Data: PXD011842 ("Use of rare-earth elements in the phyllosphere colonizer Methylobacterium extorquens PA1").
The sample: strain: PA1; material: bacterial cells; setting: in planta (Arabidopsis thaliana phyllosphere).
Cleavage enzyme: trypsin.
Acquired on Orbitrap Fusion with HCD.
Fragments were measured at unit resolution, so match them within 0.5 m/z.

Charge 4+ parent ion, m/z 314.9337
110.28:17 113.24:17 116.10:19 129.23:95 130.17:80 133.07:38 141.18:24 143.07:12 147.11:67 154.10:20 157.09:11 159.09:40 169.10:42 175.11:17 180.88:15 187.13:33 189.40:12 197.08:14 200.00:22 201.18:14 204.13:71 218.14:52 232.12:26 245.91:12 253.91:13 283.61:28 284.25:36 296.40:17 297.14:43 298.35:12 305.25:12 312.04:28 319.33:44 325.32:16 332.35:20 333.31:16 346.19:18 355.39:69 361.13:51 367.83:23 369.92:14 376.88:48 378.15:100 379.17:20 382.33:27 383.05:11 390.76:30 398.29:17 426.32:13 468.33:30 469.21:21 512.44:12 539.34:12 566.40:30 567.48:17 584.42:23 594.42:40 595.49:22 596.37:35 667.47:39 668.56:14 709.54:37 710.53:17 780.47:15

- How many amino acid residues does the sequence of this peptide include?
  The peptide is 11 residues long.

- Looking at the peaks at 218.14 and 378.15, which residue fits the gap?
  The residue matching the gap of 160.01 is cysteine (C) with carbamidomethylation, residue mass 160.03.

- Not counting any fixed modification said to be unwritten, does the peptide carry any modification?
  Yes. Reportable: carbamidomethylation on C9.

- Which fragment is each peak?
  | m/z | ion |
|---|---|
| 147.11 | y1 |
| 218.14 | y2 |
| 378.15 | y3 |
| 332.35 | y6^2+ |
| 398.29 | b3 |
| 594.42 | b5 |
| 709.54 | b6 |
| 355.39 | b6^2+ |
| 780.47 | b7 |
| 390.76 | b7^2+ |
| 379.17 | y3 isotope |
| 710.53 | b6 isotope |

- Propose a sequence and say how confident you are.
  #1 LKRPVDAVC[+57.0215]AK | 99%

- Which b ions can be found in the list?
  b3, b5, b6 and b7.

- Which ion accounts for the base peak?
  m/z 378.15 is identified as y3, representing the last 3 residues (CAK), charge 1+.

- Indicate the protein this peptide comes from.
  Uncharacterized protein (KEC54_02110, A0A2N9AZ19), residues 32 to 42.